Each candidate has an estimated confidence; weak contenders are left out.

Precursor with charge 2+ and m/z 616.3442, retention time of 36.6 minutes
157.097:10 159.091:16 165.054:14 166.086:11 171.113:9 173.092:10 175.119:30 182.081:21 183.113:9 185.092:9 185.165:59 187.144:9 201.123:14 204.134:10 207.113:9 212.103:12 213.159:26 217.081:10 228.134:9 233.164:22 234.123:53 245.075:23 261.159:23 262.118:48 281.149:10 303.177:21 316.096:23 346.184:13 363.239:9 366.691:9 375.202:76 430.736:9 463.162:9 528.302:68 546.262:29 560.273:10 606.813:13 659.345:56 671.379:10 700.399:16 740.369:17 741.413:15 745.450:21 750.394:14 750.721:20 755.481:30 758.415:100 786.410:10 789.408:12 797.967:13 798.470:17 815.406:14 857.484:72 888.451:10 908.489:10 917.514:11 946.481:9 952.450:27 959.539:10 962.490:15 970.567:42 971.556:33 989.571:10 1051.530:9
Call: NFLVVLAENGR 99%
PTMs: none
Monoisotopic mass: 1230.6721 Da
Error: +1.4 ppm
Backbone bonds with an ion: 7 of 10
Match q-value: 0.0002
Residues the ladder does not order: N1-F2, A7-E8, N9-G10
Explained peaks: 175.119 [y1], 234.123 [a2], 262.118 [b2], 346.184 [y3], 375.202 [b3], 546.262 [y5], 659.345 [y6], 758.415 [y7], 857.484 [y8], 970.567 [y9]

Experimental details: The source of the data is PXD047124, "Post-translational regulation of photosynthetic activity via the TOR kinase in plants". The analysed material came from Nicotiana benthamiana. Recorded for this sample: material: leaf; treatment: biotin labelling; time: 30 min; extract: streptavidin enrichment of biotinylated proteins. Digestion was done with trypsin. The mass spectrometer used was Q Exactive, with HCD as the fragmentation method.